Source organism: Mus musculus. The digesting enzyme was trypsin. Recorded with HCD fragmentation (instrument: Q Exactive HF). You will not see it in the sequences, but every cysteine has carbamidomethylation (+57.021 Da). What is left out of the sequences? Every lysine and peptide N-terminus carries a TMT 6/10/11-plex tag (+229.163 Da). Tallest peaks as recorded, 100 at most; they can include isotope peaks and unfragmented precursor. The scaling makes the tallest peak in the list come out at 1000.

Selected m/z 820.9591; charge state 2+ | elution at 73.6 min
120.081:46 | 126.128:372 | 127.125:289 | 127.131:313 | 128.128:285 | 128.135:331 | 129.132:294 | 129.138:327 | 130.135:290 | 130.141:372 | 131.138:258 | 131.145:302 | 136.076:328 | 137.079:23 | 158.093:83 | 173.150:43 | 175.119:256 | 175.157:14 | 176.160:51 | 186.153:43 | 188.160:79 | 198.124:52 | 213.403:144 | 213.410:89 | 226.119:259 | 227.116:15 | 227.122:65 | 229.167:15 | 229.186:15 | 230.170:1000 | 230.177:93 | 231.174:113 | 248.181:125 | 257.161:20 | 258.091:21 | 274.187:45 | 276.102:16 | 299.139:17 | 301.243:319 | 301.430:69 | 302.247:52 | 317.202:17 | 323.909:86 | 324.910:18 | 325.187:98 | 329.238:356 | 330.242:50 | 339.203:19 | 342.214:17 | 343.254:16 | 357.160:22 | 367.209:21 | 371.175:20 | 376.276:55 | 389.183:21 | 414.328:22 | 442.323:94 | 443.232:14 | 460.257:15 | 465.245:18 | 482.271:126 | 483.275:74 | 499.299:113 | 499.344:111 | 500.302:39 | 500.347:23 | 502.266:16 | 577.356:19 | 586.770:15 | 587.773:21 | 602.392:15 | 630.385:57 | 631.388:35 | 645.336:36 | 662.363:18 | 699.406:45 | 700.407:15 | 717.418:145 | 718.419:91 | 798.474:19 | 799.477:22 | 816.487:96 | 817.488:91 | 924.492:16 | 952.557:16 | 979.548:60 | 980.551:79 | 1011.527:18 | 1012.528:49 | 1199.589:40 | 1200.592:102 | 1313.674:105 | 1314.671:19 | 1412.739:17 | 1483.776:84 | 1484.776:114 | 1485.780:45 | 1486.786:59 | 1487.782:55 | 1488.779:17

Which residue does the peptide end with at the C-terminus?
R, that is, arginine.

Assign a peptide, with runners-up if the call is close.
VIGMSVYYPQVR
P(correct): 99%

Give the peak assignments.
y1 175.12, y2 274.19, y4 499.30, y5 662.36, y7 924.49, y8 1011.53, y10 1199.59, b1 329.24, b2 442.32, b3 499.34, b4 630.39, b5 717.42, b6 816.49, b7 979.55, y1-NH3 158.09, y2-NH3 257.16, y4-NH3 482.27, y5-NH3 645.34, b5-H2O 699.41, b6-H2O 798.47, a1 301.24, a2 414.33, a4 602.39, int. GMS-H2O 258.09, int. GMS 276.10, int. PQV 325.19, int. YPQ 389.18, immonium Y 136.08, whole tag 230.17, reporter ion 126.13, reporter ion 127.13, reporter ion 127.13, reporter ion 128.13, reporter ion 128.14, reporter ion 129.13, reporter ion 129.14, reporter ion 130.14, reporter ion 130.14, reporter ion 131.14, reporter ion 131.15, immonium Y isotope 137.08, whole tag isotope 231.17, a1 isotope 302.25, b1 isotope 330.24, y4-NH3 isotope 483.28, y4 isotope 500.30, b3 isotope 500.35, b4 isotope 631.39, b5-H2O isotope 700.41, b5 isotope 718.42, b6 isotope 817.49

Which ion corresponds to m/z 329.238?
The ion at m/z 329.238 is b1, corresponding to the first residue (V), charge 1+.

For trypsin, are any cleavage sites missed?
Zero missed sites.

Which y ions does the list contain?
y1, y2, y4, y5, y7, y8 and y10.

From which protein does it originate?
FRY like transcription coactivator (Fryl, F8VQ05), residues 501 to 512.